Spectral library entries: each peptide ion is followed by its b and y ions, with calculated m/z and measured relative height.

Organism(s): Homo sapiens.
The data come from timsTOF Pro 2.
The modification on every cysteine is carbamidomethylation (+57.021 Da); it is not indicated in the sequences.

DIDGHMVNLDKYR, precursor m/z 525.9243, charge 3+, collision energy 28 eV
338.182 ... 0.24 = y2+
347.698 ... 0.31 = y5++
404.719 ... 0.67 = y6++
441.692 ... 1.00 = b8++
454.253 ... 0.48 = y7++
466.277 ... 0.58 = y3+
538.226 ... 0.10 = b5+
581.304 ... 0.29 = y4+
588.303 ... 0.48 = y9++
616.814 ... 0.35 = y10++
669.266 ... 0.22 = b6+
674.327 ... 0.41 = y11++
694.388 ... 0.13 = y5+
768.334 ... 0.11 = b7+
808.431 ... 0.59 = y6+
907.500 ... 0.10 = y7+
995.461 ... 0.10 = b9+
1038.540 ... 0.48 = y8+
1110.488 ... 0.31 = b10+

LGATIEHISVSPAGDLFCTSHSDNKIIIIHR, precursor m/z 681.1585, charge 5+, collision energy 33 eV
312.178 ... 0.25 = y2+
425.262 ... 0.65 = y3+
503.830 ... 0.27 = y8++
538.346 ... 0.86 = y4+
651.430 ... 1.00 = y5+
673.389 ... 0.45 = y11++
716.905 ... 0.54 = y12++
722.383 ... 0.30 = b7+
764.514 ... 0.24 = y6+
767.428 ... 0.38 = y13++
847.444 ... 0.96 = y14++
892.609 ... 0.11 = y7+
920.978 ... 0.10 = y15++
922.499 ... 0.24 = b9+
977.520 ... 0.24 = y16++
1006.652 ... 0.37 = y8+
1021.568 ... 0.09 = b10+
1035.033 ... 0.56 = y17++
1121.679 ... 0.24 = y9+
1147.589 ... 0.18 = y20++
1191.105 ... 0.11 = y21++
1208.711 ... 0.09 = y10+
1240.639 ... 0.10 = y22++
1284.155 ... 0.27 = y23++
1448.738 ... 0.34 = b15+

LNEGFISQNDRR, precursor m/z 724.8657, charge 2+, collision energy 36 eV
331.220 ... 0.24 = y2+
560.290 ... 0.27 = y4+
561.267 ... 1.00 = b5+
688.349 ... 0.22 = y5+
775.381 ... 0.44 = y6+
1092.554 ... 0.69 = y9+
1118.511 ... 0.71 = b10+

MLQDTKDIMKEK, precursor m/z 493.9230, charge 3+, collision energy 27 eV
245.132 ... 0.63 = b2+
276.155 ... 0.56 = y2+
404.250 ... 1.00 = y3+
446.252 ... 0.46 = y7++
488.217 ... 0.53 = b4+
496.776 ... 0.23 = y8++
535.291 ... 0.20 = y4+
554.289 ... 0.25 = y9++
618.319 ... 0.40 = y10++
648.375 ... 0.35 = y5+
674.861 ... 0.39 = y11++
763.402 ... 0.38 = y6+
832.387 ... 0.11 = b7+
891.497 ... 0.23 = y7+
945.471 ... 0.11 = b8+
992.544 ... 0.11 = y8+
1107.571 ... 0.24 = y9+